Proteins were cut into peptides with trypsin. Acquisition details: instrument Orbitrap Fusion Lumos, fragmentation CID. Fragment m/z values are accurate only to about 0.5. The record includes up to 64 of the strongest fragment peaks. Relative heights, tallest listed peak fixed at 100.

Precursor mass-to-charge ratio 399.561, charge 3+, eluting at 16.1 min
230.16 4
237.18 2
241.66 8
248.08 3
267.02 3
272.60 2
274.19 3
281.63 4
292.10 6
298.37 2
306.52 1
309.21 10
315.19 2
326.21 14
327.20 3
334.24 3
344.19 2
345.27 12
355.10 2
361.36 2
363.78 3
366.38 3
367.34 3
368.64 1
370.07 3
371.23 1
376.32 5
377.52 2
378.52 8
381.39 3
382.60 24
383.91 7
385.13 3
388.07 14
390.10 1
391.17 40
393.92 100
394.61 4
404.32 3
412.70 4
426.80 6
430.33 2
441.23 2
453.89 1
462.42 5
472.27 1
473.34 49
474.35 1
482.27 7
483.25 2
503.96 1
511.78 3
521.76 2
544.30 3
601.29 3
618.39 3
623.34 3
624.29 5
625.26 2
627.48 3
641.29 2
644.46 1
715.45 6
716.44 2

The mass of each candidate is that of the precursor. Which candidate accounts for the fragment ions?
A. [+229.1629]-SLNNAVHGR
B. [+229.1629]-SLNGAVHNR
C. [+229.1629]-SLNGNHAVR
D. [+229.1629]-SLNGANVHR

Option C, [+229.1629]-SLNGNHAVR. The counts of b and y ions that match are 7 for A, 8 for B, 15 for C and 8 for D.

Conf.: near certain
Ion assignments:
* 274.19 = y2
* 345.27 = y3
* 393.92 = precursor-H2O^3
* 430.33 = b2
* 482.27 = y4
* 483.25 = y4 13C
* 544.30 = b3
* 601.29 = b4
* 715.45 = b5
* 716.44 = b5 13C